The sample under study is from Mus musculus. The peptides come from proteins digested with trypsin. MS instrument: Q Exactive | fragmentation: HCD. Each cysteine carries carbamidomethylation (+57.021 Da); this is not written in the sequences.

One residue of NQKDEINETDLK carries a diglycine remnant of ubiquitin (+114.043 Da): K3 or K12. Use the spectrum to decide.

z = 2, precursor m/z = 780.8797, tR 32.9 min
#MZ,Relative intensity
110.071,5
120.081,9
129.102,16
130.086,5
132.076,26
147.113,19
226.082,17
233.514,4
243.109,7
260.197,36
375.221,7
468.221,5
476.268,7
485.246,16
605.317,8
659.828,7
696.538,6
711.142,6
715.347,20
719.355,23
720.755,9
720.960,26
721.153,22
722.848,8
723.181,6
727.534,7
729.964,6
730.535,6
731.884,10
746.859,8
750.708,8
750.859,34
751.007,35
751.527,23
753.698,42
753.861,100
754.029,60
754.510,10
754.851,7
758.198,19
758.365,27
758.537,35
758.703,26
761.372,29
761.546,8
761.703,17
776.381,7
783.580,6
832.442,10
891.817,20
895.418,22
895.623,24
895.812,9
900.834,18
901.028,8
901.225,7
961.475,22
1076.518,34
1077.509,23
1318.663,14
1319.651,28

A modification at K3 accounts for y2 at 260.197, y8 at 961.475 and y9 at 1076.518, whereas one at K12 does not. Position of the modification: K3. Written out: NQK(+114.04)DEINETDLK.

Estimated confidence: secure, 99%
Fragment matches:
ion	m/z
y1	147.113
y2	260.197
y3	375.221
y4	476.268
y5	605.317
y6	719.355
y7	832.442
y8	961.475
y9	1076.518
y10	1318.663
y10++	659.828
b2	243.109
b3	485.246
y1-H2O	129.102
y1-NH3	130.086
y11-NH3++	715.347
b2-NH3	226.082
b3-NH3	468.221